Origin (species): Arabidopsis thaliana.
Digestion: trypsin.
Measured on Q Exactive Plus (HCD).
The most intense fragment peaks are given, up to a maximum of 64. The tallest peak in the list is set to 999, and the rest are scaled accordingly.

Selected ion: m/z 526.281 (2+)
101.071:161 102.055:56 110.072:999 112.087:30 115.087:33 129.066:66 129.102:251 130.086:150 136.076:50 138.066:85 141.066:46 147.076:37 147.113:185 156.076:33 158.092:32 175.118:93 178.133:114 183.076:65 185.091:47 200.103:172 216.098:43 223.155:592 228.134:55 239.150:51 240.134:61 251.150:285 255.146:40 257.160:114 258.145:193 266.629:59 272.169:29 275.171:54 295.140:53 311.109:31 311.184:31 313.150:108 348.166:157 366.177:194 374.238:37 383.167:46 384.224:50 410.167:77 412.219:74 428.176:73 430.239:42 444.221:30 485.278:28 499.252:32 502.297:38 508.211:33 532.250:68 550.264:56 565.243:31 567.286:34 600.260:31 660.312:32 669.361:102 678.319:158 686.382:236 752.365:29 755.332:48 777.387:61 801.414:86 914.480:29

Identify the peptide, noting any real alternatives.
HIDPSQVQK [confident]

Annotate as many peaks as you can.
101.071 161 immonium Q
102.055 56 n/a
110.072 999 immonium H
112.087 30 n/a
115.087 33 n/a
129.066 66 n/a
129.102 251 y1-H2O
130.086 150 y1-NH3
136.076 50 n/a
138.066 85 n/a
141.066 46 n/a
147.076 37 n/a
147.113 185 y1
156.076 33 n/a
158.092 32 n/a
175.118 93 n/a
178.133 114 n/a
183.076 65 n/a
185.091 47 int PS
200.103 172 n/a
216.098 43 int SQ
223.155 592 a2
228.134 55 int QV
239.150 51 n/a
240.134 61 n/a
251.150 285 b2
255.146 40 n/a
257.160 114 y2-H2O
258.145 193 y2-NH3
266.629 59 b5-H2O++
272.169 29 n/a
275.171 54 y2
295.140 53 int PSQ-H2O
311.109 31 n/a
311.184 31 n/a
313.150 108 int PSQ
348.166 157 b3-H2O
366.177 194 b3
374.238 37 y3
383.167 46 n/a
384.224 50 n/a
410.167 77 n/a
412.219 74 int PSQV
428.176 73 int DPSQ
430.239 42 n/a
444.221 30 b8-H2O++
485.278 28 n/a
499.252 32 n/a
502.297 38 y4
508.211 33 n/a
532.250 68 b5-H2O
550.264 56 b5
565.243 31 n/a
567.286 34 n/a
600.260 31 n/a
660.312 32 b6-H2O
669.361 102 y6-NH3
678.319 158 b6
686.382 236 y6
752.365 29 n/a
755.332 48 n/a
777.387 61 b7
801.414 86 y7
914.480 29 n/a

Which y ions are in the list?
y1, y2, y3, y4, y6 and y7.